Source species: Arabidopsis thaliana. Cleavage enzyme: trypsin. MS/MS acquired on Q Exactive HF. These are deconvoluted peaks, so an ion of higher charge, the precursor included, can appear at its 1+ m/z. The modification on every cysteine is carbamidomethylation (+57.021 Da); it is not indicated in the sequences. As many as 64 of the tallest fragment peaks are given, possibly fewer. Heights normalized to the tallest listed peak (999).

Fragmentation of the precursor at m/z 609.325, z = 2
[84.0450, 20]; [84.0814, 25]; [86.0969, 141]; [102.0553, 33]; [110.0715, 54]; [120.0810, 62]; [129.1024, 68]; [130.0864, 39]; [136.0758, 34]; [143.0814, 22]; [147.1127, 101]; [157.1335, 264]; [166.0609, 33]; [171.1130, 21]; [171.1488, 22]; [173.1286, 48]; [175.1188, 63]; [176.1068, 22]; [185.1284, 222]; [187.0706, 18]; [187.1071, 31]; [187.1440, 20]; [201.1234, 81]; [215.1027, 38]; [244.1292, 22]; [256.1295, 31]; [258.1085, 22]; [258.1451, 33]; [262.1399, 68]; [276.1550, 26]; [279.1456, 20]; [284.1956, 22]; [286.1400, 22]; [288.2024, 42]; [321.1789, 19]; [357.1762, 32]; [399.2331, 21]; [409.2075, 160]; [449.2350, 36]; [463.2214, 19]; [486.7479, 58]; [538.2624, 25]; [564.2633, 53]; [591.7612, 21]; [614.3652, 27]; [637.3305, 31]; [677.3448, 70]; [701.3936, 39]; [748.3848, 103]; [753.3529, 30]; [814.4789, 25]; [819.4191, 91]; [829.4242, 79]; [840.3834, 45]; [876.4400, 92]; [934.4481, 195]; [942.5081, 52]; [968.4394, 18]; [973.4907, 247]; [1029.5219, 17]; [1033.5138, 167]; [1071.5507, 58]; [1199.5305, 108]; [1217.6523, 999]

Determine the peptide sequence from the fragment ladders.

Precursor m/z 609.325, charge 2+, neutral mass 1216.635 Da.

Reading the y ions from the C-terminus, with water plus a proton (19.018) as the start:
y1 147.1127: +128.0949 = K
y3 321.1789: +174.0662 = a mass that would fit S + S
y4 449.2350: +128.0561 = Q
y5 564.2633: +115.0283 = D
y6 677.3448: +113.0815 = L/I
y7 748.3848: +71.0400 = A
y8 819.4191: +71.0343 = A
y9 934.4481: +115.0290 = D
y10 1033.5138: +99.0657 = V
Interval from the last y ion to the full peptide (MH+): 184.13 = tentatively A + L/I, order unknown

The b ladder begins at 1.007 (a proton) and is read from the N-terminus:
b2 185.1284: +184.1211 = tentatively A + L/I, order unknown
b3 284.1956: +99.0672 = V

The steps fix <gap 184.1211>VDAALDQ<gap 174.0662>K, where a mass stands for residues that they leave open. Mass does not tell L from I, so L stands for either.

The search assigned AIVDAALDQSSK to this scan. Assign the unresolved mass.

- AI: calculated 184.121, observed 184.1211
- SS: calculated 174.064, observed 174.0662
Calculated mass 1216.630 Da; observed 1216.635 Da.

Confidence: 99%
Assignments: immonium Q-NH3 = 84.0450; immonium K-NH3 = 84.0814; immonium L/I = 86.0969; y1-H2O = 129.1024; y1-NH3 = 130.0864; y1 = 147.1127; a2 = 157.1335; b2 = 185.1284; internal-DAA = 258.1085; b3 = 284.1956; internal-VDA = 286.1400; y3 = 321.1789; internal-LDQ = 357.1762; y4 = 449.2350; y5 = 564.2633; y6 = 677.3448; y7 = 748.3848; y8 = 819.4191; y9 = 934.4481; y10 = 1033.5138